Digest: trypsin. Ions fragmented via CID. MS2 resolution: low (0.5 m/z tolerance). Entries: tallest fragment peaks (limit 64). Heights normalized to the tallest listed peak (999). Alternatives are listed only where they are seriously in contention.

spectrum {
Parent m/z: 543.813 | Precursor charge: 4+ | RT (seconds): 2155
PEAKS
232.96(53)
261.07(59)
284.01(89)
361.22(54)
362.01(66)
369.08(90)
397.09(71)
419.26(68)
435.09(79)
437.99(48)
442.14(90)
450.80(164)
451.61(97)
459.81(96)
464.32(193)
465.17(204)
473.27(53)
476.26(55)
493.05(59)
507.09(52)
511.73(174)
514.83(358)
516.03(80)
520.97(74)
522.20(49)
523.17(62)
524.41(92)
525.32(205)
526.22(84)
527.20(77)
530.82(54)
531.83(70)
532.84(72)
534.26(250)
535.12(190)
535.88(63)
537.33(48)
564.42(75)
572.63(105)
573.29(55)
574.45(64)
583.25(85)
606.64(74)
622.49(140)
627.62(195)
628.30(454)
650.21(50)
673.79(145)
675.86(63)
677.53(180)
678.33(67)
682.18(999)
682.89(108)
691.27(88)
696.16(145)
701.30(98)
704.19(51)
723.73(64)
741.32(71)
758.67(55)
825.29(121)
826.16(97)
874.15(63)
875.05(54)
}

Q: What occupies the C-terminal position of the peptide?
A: Lysine, symbol K.

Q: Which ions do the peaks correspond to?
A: {"b(9)++": 459.81, "y(4)+": 476.26, "y(9)++": 514.83, "b(5)+": 523.17, "y(16)+++": 583.25, "b(12)++": 622.49, "y(11)++": 628.30, "y(12)++": 677.53, "y(19)+++": 682.18, "b(7)+": 691.27, "y(16)++": 874.15}

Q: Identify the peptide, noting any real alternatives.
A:
#1 KPEAPPAKVPEVPKEVVTEK, high

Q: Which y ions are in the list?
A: y4, y9, y11, y12, y16 and y19.

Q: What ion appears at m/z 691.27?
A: The identity of the m/z 691.27 peak is b(7)+: the first 7 residues (KPEAPPA), charge 1+.

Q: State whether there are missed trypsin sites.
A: 2 skipped, after K8 and K14.

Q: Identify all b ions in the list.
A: b5, b7, b9 and b12.